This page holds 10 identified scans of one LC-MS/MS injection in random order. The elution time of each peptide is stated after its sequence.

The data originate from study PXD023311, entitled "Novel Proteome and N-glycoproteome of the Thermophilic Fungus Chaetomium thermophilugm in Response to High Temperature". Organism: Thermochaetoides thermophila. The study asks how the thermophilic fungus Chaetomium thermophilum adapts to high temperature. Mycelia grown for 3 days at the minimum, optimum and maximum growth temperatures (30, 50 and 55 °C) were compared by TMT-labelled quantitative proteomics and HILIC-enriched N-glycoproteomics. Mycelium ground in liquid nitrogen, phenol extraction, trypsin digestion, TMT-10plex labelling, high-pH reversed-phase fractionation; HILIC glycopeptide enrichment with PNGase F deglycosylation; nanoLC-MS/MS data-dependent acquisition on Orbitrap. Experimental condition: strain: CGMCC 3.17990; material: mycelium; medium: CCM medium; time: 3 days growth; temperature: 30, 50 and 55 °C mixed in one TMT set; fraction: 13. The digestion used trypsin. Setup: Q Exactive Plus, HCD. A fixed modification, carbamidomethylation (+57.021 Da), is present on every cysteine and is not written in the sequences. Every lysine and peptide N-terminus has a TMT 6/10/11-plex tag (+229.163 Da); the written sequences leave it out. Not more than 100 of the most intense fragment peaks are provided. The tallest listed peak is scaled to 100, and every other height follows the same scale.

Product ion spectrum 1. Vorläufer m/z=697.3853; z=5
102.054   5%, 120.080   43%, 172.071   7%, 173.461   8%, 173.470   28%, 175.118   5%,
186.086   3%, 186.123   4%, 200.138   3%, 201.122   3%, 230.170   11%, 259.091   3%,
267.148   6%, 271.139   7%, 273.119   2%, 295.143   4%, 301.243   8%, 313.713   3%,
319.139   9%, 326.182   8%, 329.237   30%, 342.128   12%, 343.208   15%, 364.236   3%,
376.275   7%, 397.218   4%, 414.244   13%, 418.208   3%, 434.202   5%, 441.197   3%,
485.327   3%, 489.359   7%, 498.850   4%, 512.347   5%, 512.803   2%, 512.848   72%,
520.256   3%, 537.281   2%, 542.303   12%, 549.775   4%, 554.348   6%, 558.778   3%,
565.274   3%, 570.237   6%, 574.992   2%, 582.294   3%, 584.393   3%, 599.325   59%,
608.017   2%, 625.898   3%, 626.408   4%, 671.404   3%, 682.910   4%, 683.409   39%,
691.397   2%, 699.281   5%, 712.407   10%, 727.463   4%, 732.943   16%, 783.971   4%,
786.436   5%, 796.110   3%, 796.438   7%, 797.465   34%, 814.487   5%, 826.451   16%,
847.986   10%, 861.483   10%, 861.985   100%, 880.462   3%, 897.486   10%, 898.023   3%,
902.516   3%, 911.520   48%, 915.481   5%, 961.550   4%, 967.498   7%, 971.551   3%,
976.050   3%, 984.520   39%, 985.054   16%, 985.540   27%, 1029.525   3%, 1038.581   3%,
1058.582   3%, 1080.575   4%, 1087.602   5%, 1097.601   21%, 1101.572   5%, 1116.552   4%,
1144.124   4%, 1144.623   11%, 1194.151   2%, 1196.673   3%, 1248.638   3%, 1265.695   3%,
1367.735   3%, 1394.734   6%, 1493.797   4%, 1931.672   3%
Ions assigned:
175.12 y1 +R
343.21 y3 +PA
414.24 y4 +A
542.30 y5 +Q
599.33 y6 +G
712.41 y7 +L
826.45 y8 +N
897.49 y9 +A
984.52 y10 +S
1097.60 y11 +L
1196.67 y12 +V
1367.74 y14 +GN
329.24 b1 +V
554.35 b3 +PQ
512.85 b5²⁺ +IK
625.90 b7²⁺ +PE
683.41 b8²⁺ +D
732.94 b9²⁺ +V
797.47 b10²⁺ +E
861.99 b11²⁺ +E
911.52 b12²⁺ +V
985.05 b13²⁺ +F
1058.58 b14²⁺ +F
1144.12 b16²⁺ +GN
326.18 y3-NH3
397.22 y4-NH3
582.29 y6-NH3
880.46 y9-NH3
967.50 y10-NH3
1080.58 y11-NH3
902.52 b12-H2O²⁺
976.05 b13-H2O²⁺
301.24 a1
172.07 internal GN
186.09 internal AN
201.12 internal LS
259.09 internal EE
267.15 internal FF-CO
271.14 internal GNV
273.12 internal SAN
295.14 internal FF
319.14 internal FGN
342.13 internal PED
418.21 internal FGNV
441.20 internal PEDV
570.24 internal PEDVE
699.28 internal PEDVEE
102.05 immonium E
120.08 immonium F
230.17 cleaved tag
1144.62 b16²⁺ isotope
Leading candidate: VPQIKPEDVEEVFFGNVLSANLGQAPAR 0.99
Elution time: 34.6 minutes

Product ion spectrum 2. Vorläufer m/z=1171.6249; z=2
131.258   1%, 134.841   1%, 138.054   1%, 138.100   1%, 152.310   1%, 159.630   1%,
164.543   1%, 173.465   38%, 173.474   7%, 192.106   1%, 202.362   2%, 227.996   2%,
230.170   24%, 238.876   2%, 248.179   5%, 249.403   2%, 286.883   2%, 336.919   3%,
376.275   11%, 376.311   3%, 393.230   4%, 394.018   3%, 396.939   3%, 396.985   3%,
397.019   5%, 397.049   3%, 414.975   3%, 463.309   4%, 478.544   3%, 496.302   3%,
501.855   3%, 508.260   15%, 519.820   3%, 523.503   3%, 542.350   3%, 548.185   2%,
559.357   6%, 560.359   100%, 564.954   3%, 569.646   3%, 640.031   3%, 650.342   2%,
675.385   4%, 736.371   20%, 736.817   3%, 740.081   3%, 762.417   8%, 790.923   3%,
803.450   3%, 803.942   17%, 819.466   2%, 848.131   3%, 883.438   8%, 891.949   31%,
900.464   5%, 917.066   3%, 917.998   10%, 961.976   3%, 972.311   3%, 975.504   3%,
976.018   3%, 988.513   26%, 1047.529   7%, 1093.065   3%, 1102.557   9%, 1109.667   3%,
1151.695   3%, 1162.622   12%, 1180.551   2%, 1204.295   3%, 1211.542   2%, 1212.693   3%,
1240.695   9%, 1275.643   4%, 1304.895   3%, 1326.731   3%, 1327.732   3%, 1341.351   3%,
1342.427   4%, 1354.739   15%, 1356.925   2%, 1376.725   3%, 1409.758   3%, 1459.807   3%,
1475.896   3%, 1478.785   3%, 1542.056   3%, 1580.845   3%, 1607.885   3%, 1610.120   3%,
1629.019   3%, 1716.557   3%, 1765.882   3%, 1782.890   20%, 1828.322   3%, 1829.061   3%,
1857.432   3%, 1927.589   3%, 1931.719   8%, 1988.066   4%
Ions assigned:
376.28 y1 +K
463.31 y2 +S
560.36 y3 +P
675.39 y4 +D
762.42 y5 +S
988.51 y7 +PE
1102.56 y8 +N
1459.81 y9 +K
803.94 y10²⁺ +F
918.00 y12²⁺ +LD
975.50 y13²⁺ +D
393.23 b1 +Y
508.26 b2 +D
736.37 b4 +LD
883.44 b5 +F
1240.70 b6 +K
1354.74 b7 +N
1580.85 b9 +PE
790.92 b9²⁺
1782.89 b11 +SD
891.95 b11²⁺
542.35 y3-H2O
1212.69 a6
1162.62 p-H2O²⁺
230.17 cleaved tag
Leading candidate: YDLDFKNPESDPSK 0.99
Elution time: 21.7 minutes

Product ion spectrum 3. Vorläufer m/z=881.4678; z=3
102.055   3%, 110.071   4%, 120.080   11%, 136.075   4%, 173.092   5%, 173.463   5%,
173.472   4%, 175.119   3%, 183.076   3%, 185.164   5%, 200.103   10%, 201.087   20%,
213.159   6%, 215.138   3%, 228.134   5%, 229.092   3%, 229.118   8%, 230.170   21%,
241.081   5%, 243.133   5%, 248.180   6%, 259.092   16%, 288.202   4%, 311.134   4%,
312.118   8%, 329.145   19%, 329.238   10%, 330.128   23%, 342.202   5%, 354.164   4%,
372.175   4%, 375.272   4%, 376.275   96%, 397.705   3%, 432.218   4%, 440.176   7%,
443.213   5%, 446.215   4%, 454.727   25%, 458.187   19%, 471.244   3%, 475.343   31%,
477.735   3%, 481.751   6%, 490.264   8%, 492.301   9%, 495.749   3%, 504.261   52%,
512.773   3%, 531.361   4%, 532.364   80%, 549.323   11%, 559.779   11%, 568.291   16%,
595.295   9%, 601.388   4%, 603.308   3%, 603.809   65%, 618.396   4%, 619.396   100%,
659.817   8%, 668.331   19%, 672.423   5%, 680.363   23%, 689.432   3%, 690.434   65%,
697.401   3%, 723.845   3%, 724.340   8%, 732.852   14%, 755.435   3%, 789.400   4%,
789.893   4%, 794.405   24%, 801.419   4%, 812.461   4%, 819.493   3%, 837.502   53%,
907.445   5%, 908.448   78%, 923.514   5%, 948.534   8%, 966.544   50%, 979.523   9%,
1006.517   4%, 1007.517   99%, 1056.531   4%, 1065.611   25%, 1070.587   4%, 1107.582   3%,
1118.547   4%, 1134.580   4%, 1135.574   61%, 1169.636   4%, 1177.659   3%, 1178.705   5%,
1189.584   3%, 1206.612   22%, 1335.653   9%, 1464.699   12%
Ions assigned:
376.28 y1 +K
475.34 y2 +V
532.36 y3 +G
619.40 y4 +S
690.43 y5 +A
837.50 y6 +F
966.54 y7 +E
1065.61 y8 +V
1178.71 y9 +L
329.24 b1 +V
492.30 b2 +Y
549.32 b3 +G
680.36 b4 +M
794.41 b5 +N
908.45 b6 +N
1007.52 b7 +V
1135.57 b8 +Q
1206.61 b9 +A
1335.65 b10 +E
1464.70 b11 +E
601.39 y4-H2O
672.42 y5-H2O
819.49 y6-H2O
948.53 y7-H2O
1118.55 b8-NH3
1189.58 b9-NH3
979.52 a7
1107.58 a8
173.09 internal AE-CO
183.08 internal AE-H2O
185.16 internal LV-CO
200.10 internal QA
201.09 internal AE
213.16 internal LV
215.14 internal EL-CO
228.13 internal VQ
229.09 internal NN
229.12 internal VE
241.08 internal EE-H2O
243.13 internal EL
259.09 internal EE
311.13 internal QAE-H2O
312.12 internal AEE-H2O
329.15 internal QAE
330.13 internal AEE
342.20 internal ELV
354.16 internal EEL-H2O
372.18 internal EEL
443.21 internal AEEL
458.19 internal QAEE
471.24 internal EELV
102.06 immonium E
120.08 immonium F
136.08 immonium Y
230.17 cleaved tag
Leading candidate: VYGMNNVQAEELVEFASGVK 0.99
Elution time: 34.2 minutes

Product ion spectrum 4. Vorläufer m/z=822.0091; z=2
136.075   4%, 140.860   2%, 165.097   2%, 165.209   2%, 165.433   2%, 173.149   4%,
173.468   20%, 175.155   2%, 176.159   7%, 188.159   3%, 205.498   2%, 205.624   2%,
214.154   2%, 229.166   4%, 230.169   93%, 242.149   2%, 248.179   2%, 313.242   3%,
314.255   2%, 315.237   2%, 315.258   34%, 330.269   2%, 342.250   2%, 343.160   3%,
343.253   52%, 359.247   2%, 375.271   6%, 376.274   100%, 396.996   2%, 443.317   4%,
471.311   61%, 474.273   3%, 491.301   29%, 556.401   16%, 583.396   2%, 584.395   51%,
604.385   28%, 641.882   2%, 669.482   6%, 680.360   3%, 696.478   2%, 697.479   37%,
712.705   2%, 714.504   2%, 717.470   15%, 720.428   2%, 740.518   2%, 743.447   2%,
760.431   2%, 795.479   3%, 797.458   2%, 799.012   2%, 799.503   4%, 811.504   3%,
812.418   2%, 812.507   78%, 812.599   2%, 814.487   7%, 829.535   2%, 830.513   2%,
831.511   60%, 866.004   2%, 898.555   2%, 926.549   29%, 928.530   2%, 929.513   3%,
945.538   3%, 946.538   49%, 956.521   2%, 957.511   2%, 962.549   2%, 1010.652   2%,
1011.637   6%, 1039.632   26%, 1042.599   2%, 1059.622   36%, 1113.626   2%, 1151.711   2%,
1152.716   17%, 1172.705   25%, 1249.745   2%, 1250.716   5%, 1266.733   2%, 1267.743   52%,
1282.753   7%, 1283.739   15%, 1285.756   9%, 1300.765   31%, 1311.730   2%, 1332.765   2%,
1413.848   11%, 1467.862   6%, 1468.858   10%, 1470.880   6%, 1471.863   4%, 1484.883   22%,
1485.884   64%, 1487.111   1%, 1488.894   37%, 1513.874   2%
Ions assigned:
376.27 y1 +K
491.30 y2 +D
604.39 y3 +L
717.47 y4 +L
831.51 y5 +N
946.54 y6 +D
1059.62 y7 +I
1172.71 y8 +L
1300.77 y9 +Q
343.25 b1 +I
471.31 b2 +Q
584.40 b3 +L
697.48 b4 +I
812.51 b5 +D
926.55 b6 +N
1039.63 b7 +L
1152.72 b8 +L
1267.74 b9 +D
359.25 y1-NH3
474.27 y2-NH3
814.49 y5-NH3
928.53 y6-H2O
929.51 y6-NH3
1042.60 y7-NH3
1282.75 y9-H2O
1283.74 y9-NH3
641.88 y9-H2O²⁺
795.48 b5-NH3
1250.72 b9-NH3
315.26 a1
443.32 a2
556.40 a3
669.48 a4
898.56 a6
1011.64 a7
214.15 internal QL-CO
242.15 internal QL
343.16 internal IDN
230.17 cleaved tag
Leading candidate: IQLIDNLLDK 0.99
Elution time: 34.2 minutes

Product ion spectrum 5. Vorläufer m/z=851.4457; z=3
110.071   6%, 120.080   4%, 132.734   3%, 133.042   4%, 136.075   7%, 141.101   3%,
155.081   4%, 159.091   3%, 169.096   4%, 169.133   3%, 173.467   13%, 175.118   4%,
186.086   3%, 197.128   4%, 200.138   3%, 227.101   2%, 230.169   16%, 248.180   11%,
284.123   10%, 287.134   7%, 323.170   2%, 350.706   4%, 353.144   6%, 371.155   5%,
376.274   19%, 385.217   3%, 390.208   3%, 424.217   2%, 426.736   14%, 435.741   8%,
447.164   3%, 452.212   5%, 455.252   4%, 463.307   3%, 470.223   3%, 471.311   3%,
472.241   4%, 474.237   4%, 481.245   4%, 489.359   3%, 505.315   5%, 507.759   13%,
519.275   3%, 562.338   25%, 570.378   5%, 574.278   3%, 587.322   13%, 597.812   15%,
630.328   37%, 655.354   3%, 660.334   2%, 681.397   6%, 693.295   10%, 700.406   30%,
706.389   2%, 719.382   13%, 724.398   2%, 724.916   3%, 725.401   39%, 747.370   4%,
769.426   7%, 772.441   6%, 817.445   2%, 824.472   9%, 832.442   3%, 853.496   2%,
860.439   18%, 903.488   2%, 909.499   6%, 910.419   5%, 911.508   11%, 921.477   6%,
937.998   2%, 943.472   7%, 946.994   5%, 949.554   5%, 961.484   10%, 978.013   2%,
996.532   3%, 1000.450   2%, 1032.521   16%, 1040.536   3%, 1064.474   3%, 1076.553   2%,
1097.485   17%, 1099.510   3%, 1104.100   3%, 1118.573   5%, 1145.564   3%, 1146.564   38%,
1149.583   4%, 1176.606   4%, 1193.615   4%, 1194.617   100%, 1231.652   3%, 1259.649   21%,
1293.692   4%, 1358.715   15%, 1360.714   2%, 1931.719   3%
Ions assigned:
376.27 y1 +K
505.32 y2 +E
562.34 y3 +G
725.40 y4 +Y
824.47 y5 +V
911.51 y6 +S
1040.54 y7 +E
1194.62 y9 +PG
597.81 y9²⁺
1293.69 y10 +V
474.24 b2 +ED
587.32 b3 +L
700.41 b4 +L
860.44 b5 +C
961.48 b6 +T
1032.52 b7 +A
1146.56 b8 +N
1259.65 b9 +L
1358.72 b10 +V
1176.61 y9-H2O
943.47 b6-H2O
832.44 a5
1118.57 a8
1231.65 a9
155.08 internal PG
169.13 internal VP-CO
186.09 internal AN
197.13 internal VP
284.12 internal PGE
287.13 internal TAN
371.16 internal PGES
447.16 internal CTAN
470.22 internal PGESV
133.04 immonium C(cam)
136.08 immonium Y
230.17 cleaved tag
Leading candidate: EDLLCTANLVPGESVYGEK 0.99
Elution time: 29.6 minutes

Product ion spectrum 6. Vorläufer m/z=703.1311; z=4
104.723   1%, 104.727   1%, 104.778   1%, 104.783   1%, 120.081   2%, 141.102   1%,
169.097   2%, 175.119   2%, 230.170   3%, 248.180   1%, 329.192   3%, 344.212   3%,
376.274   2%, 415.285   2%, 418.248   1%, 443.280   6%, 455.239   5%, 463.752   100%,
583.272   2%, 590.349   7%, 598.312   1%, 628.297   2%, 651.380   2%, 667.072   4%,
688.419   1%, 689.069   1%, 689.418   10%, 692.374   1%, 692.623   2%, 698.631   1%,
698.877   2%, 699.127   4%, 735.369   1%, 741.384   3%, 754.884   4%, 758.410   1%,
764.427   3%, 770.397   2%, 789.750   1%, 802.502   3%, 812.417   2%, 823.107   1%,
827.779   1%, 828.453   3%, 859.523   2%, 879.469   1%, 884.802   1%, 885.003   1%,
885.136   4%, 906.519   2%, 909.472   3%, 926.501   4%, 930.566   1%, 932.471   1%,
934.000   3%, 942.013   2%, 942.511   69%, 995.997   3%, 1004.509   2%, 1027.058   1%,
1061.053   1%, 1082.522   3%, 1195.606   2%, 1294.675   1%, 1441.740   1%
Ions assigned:
175.12 y1 +R
329.19 y3 +PG
758.41 y6 +LCR
926.50 y8 +PA
463.75 y8²⁺
754.88 y13²⁺
1004.51 y18²⁺
1061.05 y19²⁺ +I
789.75 y21³⁺ +FV
344.21 b1 +N
443.28 b2 +V
590.35 b3 +F
689.42 b4 +V
802.50 b5 +I
859.52 b6 +G
930.57 b7 +A
651.38 b10²⁺ +TNR
764.43 b12²⁺ +PE
828.45 b13²⁺ +Q
885.00 b14²⁺ +L
942.51 b15²⁺ +D
827.78 b20³⁺
628.30 y5-NH3
741.38 y6-NH3
812.42 y7-NH3
909.47 y8-NH3
455.24 y8-NH3²⁺
996.00 y18-NH3²⁺
934.00 b15-NH3²⁺
415.29 a2
698.63 p-H2O⁴⁺
698.88 p-NH3⁴⁺
141.10 internal PA-CO
169.10 internal PA
583.27 internal PEQLD
598.31 internal PALCR
120.08 immonium F
230.17 cleaved tag
699.13 p-NH3⁴⁺ isotope
Leading candidate: NVFVIGATNRPEQLDPALCRPGR 0.99
Elution time: 22.2 minutes

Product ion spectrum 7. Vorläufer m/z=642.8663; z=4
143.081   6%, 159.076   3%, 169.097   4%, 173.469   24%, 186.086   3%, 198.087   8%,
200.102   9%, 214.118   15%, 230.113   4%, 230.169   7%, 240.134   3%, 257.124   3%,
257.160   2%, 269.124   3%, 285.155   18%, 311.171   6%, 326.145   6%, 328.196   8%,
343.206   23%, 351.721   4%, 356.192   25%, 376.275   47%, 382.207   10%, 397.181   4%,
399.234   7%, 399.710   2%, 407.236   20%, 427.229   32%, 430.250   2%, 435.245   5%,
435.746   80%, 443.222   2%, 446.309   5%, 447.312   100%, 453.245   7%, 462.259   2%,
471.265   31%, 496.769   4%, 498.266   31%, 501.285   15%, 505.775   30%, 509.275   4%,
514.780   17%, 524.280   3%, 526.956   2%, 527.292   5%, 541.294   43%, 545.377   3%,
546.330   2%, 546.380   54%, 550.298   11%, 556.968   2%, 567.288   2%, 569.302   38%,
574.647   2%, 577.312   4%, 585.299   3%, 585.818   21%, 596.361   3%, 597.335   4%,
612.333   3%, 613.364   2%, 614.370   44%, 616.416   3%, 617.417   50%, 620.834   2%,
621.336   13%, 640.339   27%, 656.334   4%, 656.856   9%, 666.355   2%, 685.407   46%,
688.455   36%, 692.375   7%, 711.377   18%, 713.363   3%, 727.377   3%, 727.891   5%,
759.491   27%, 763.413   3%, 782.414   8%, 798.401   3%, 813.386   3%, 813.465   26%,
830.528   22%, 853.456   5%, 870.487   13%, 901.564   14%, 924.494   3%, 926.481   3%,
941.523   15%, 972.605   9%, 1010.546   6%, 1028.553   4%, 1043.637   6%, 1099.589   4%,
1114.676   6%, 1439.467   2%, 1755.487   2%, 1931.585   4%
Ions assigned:
376.28 y1 +K
447.31 y2 +A
546.38 y3 +V
617.42 y4 +A
688.46 y5 +A
759.49 y6 +A
830.53 y7 +A
901.56 y8 +A
972.61 y9 +A
1043.64 y10 +A
1114.68 y11 +A
430.25 b2 +AE
501.29 b3 +A
614.37 b4 +L
685.41 b5 +A
813.47 b6 +Q
870.49 b7 +G
941.52 b8 +A
1028.55 b9 +S
1099.59 b10 +A
596.36 b4-H2O
853.46 b7-NH3
924.49 b8-NH3
1010.55 b9-H2O
143.08 internal AA
159.08 internal AS
186.09 internal QG
200.10 internal AQ
214.12 internal AAA
230.11 internal ASA
257.12 internal AQG
285.16 internal AAAA
230.17 cleaved tag
Leading candidate: AEALAQGASAAAAAAAAAAAAAAVAK 0.99
Elution time: 34.8 minutes

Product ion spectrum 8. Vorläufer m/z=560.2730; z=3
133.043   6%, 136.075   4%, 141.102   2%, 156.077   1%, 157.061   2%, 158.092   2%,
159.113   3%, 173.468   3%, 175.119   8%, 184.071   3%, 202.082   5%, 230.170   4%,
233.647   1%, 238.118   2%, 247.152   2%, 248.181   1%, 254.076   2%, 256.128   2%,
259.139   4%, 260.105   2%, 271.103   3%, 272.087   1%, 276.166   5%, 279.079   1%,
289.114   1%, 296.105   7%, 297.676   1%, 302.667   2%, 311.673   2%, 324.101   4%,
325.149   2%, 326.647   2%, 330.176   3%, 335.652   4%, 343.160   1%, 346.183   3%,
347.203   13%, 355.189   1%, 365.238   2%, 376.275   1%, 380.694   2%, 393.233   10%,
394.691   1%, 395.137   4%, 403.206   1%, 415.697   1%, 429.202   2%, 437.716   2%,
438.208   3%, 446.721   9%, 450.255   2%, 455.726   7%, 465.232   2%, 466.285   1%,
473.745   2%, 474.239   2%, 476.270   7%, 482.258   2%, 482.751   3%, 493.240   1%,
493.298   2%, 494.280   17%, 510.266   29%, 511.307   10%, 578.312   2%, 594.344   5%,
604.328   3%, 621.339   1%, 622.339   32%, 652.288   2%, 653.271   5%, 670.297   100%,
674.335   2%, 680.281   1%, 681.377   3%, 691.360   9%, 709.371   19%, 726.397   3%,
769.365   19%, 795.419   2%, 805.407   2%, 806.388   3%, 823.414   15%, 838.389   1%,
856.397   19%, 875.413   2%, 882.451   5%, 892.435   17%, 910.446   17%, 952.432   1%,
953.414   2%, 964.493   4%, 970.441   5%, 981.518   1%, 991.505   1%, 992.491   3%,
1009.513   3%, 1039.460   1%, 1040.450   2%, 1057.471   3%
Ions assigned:
175.12 y1 +R
276.17 y2 +T
347.20 y3 +A
510.27 y4 +Y
670.30 y5 +C
335.65 y5²⁺
769.37 y6 +V
856.40 y7 +S
970.44 y8 +N
1057.47 y9 +S
393.23 b1 +Y
494.28 b2 +T
622.34 b3 +Q
709.37 b4 +S
823.41 b5 +N
910.45 b6 +S
1009.51 b7 +V
158.09 y1-NH3
259.14 y2-NH3
330.18 y3-NH3
493.24 y4-NH3
652.29 y5-H2O
653.27 y5-NH3
326.65 y5-H2O²⁺
838.39 y7-H2O
952.43 y8-H2O
953.41 y8-NH3
1039.46 y9-H2O
1040.45 y9-NH3
476.27 b2-H2O
604.33 b3-H2O
691.36 b4-H2O
805.41 b5-H2O
806.39 b5-NH3
892.44 b6-H2O
991.51 b7-H2O
992.49 b7-NH3
365.24 a1
466.29 a2
594.34 a3
681.38 a4
795.42 a5
882.45 a6
981.52 a7
184.07 internal SN-H2O
202.08 internal SN
260.11 internal VC
271.10 internal SNS-H2O
289.11 internal SNS
296.11 internal CY-CO
324.10 internal CY
395.14 internal CYA
133.04 immonium C(cam)
136.08 immonium Y
230.17 cleaved tag
Leading candidate: YTQSNSVCYATR 0.99
Elution time: 12.6 minutes

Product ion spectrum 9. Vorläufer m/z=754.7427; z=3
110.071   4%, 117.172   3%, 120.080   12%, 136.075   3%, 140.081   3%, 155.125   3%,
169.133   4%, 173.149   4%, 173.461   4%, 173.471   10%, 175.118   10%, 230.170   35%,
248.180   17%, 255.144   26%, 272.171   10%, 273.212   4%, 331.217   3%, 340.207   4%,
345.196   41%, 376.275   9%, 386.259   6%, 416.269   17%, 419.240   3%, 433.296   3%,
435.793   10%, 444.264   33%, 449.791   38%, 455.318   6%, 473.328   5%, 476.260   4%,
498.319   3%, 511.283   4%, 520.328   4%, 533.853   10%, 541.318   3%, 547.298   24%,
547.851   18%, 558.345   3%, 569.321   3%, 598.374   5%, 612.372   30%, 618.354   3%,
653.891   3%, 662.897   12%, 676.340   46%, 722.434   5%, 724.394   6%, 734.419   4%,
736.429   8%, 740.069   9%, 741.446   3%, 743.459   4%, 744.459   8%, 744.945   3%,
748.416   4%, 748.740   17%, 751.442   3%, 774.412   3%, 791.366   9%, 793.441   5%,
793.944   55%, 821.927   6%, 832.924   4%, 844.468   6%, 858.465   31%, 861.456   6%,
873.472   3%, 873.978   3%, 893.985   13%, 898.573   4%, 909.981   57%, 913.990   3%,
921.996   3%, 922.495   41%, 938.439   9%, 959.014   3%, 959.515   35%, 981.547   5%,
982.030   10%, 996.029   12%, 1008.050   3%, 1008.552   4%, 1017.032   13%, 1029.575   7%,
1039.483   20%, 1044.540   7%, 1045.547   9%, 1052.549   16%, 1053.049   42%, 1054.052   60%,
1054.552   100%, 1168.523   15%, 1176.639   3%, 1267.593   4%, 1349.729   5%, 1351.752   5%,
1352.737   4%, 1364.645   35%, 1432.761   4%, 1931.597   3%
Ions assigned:
175.12 y1 +R
272.17 y2 +P
419.24 y3 +F
476.26 y4 +G
547.30 y5 +A
676.34 y6 +E
791.37 y7 +D
938.44 y8 +F
1039.48 y9 +T
1168.52 y10 +E
1267.59 y11 +V
1364.65 y12 +P
861.46 y13²⁺ +K
909.98 y14²⁺ +P
959.52 y15²⁺ +V
345.20 b1 +D
444.26 b2 +V
541.32 b3 +P
898.57 b4 +K
449.79 b4²⁺
498.32 b5²⁺ +P
547.85 b6²⁺ +V
612.37 b7²⁺ +E
662.90 b8²⁺ +T
736.43 b9²⁺ +F
793.94 b10²⁺ +D
858.47 b11²⁺ +E
893.99 b12²⁺ +A
922.50 b13²⁺ +G
996.03 b14²⁺ +F
255.14 y2-NH3
653.89 b8-H2O²⁺
416.27 a2
748.74 p-H2O³⁺
455.32 internal PK
120.08 immonium F
230.17 cleaved tag
Leading candidate: DVPKPVETFDEAGFPR 0.99
Elution time: 24.0 minutes

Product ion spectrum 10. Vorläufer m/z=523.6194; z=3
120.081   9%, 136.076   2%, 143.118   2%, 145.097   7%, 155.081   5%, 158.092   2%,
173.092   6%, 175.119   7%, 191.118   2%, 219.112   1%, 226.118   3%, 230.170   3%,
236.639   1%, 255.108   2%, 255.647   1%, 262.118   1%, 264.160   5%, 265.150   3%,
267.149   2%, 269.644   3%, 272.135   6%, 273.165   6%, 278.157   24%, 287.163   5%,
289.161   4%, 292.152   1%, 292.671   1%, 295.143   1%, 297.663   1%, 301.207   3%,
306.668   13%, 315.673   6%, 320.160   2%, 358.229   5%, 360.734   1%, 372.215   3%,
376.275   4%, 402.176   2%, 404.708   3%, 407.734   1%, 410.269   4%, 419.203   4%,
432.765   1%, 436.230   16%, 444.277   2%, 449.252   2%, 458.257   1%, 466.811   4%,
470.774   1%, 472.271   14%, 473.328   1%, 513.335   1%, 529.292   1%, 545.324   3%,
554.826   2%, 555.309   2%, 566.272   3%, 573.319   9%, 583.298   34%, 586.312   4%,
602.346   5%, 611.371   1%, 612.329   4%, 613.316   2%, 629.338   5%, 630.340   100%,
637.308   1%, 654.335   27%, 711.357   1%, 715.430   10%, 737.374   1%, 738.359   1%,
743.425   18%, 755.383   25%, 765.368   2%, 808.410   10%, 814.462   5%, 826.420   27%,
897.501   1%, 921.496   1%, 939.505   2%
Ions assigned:
175.12 y1 +R
289.16 y2 +N
436.23 y3 +F
583.30 y4 +F
292.15 y4²⁺
654.34 y5 +A
755.38 y6 +T
826.42 y7 +A
939.51 y8 +I
301.21 b1 +A
358.23 b2 +G
472.27 b3 +N
573.32 b4 +T
630.34 b5 +G
743.43 b6 +I
814.46 b7 +A
158.09 y1-NH3
272.14 y2-NH3
419.20 y3-NH3
566.27 y4-NH3
637.31 y5-NH3
737.37 y6-H2O
738.36 y6-NH3
808.41 y7-H2O
404.71 y7-H2O²⁺
921.50 y8-H2O
555.31 b4-H2O
612.33 b5-H2O
613.32 b5-NH3
897.50 b8-H2O
444.28 a3
545.32 a4
602.35 a5
715.43 a6
145.10 internal AT-CO
155.08 internal AT-H2O
173.09 internal AT
191.12 internal AF-CO
219.11 internal AF
262.12 internal FN
267.15 internal FF-CO
295.14 internal FF
320.16 internal TAF
120.08 immonium F
230.17 cleaved tag
Leading candidate: AGNTGIATAFFNR 0.90
Elution time: 25.8 minutes